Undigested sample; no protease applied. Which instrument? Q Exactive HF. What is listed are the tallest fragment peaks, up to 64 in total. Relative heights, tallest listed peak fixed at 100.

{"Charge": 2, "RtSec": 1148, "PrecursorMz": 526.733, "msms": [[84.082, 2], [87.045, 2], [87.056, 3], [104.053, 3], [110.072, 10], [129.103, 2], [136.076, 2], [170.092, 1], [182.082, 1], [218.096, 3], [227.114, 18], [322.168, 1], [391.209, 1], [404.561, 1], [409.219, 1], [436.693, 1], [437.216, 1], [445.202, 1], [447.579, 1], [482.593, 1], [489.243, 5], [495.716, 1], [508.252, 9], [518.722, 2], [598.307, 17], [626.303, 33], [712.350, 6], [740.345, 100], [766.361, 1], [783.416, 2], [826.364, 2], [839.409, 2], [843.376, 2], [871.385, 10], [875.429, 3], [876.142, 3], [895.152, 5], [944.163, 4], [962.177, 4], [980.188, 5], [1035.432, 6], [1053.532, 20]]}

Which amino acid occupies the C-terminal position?
Tyrosine [Y].

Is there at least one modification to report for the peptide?
No modifications to list.

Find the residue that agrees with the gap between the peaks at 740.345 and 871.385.
Difference 131.040, in line with methionine (M) (residue mass 131.040).

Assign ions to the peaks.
{"87.056": "imm N", "104.053": "imm M", "110.072": "imm H", "136.076": "imm Y", "182.082": "y1", "227.114": "b2-NH3", "489.243": "b5", "598.307": "a6", "626.303": "b6", "712.350": "a7", "740.345": "b7", "871.385": "b8"}

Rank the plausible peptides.
SRSGTHNMY
How sure: 99%